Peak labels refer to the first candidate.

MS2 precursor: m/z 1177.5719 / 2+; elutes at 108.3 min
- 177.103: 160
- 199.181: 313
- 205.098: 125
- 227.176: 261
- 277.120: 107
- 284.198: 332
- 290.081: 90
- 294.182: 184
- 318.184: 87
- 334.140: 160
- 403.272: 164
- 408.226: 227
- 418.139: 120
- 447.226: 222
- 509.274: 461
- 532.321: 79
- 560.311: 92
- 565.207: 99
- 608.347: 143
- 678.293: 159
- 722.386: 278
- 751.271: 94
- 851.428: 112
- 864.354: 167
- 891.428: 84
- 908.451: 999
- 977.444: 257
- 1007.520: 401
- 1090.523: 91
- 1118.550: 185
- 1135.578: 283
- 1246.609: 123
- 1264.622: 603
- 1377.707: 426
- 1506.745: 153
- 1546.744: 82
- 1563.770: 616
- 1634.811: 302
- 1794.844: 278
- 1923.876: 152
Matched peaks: y2 = 294.18; y3 = 408.23; y4 = 509.27; y5 = 608.35; y6 = 722.39; y7 = 851.43; y8 = 908.45; y9 = 1007.52; y10 = 1135.58; y11 = 1264.62; y12 = 1377.71; y13 = 1506.75; y14 = 1563.77; y15 = 1634.81; y16 = 1794.84; y17 = 1923.88; b2 = 227.18; b3 = 284.20; b5 = 560.31; b9 = 977.44; b10 = 1090.52; y8-NH3 = 891.43; y10-NH3 = 1118.55; y11-H2O = 1246.61; y14-NH3 = 1546.74; a2 = 199.18; internal GF-CO = 177.10; internal GF = 205.10; internal FE = 277.12; internal EC(+57.02) = 290.08; internal LGF = 318.18; internal GFE = 334.14; internal EC(+57.02)AG = 418.14; internal LGFE = 447.23
Candidates, best first:
#1 ILGFEC(+57.02)AGEIEQVGENVTNFK (99%)
Chemical formula: C103H160N26O35S; Calculated mass: 2353.1260 Da; Backbone bonds with an ion: 18 of 20; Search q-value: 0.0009; Source protein: Enoyl reductase (ER) domain-containing protein (100101183, A0A8R2C9J6); Location: 107-127; Organism: Bombyx mori; Peptide ends: one end was not made by the enzyme; Residues the ladder does not order: F20-K21

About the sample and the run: In terms of species, the sample is from Bombyx mori. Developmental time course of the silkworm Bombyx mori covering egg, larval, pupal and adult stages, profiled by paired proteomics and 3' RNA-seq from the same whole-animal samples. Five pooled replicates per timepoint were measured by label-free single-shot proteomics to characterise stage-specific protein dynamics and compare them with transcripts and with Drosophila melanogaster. Recorded for this sample: material: whole animal; time: pupa, day 3 post-pupation; stage: pupa. Digestion protease: trypsin. Which instrument and fragmentation? Orbitrap Exploris 480 and HCD.